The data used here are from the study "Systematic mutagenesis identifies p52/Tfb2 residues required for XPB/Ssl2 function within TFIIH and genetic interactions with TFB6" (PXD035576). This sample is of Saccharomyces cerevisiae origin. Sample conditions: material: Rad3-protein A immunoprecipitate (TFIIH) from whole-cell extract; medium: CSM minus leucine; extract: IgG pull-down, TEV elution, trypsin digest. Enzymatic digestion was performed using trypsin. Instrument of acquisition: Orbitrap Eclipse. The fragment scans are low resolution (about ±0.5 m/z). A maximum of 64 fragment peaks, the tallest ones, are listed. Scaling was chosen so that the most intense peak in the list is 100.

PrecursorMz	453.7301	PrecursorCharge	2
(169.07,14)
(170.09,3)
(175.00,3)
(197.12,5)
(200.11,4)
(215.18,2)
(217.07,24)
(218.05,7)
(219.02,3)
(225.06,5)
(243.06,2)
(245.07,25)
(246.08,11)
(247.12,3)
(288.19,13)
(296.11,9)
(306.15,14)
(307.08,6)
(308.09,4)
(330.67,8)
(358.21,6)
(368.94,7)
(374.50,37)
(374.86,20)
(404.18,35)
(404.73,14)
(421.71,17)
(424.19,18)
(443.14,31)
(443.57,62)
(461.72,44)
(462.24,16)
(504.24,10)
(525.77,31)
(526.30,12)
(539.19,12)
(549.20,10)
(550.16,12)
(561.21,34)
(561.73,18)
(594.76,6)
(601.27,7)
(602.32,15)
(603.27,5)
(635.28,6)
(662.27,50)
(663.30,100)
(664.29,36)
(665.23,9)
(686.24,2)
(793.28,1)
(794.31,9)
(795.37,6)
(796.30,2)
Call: IMLQDMR (prob. 90%)
Modified residues: none; Molecular formula: C37H67N11O11S2; Calculated mass: 905.4463 Da; Precursor mass error: -0.7 ppm; Bonds covered: 5 of 6; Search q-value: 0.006; Protein: General transcription and DNA repair factor IIH subunit TFB2 (TFB2, Q02939); Measured neutral mass: 905.446 Da
Fragment annotation: [(175.00, "y1"), (217.07, "a2"), (245.07, "b2"), (288.19, "y2-H2O"), (306.15, "y2"), (358.21, "b3"), (549.20, "y4"), (601.27, "b5"), (662.27, "y5"), (793.28, "y6")]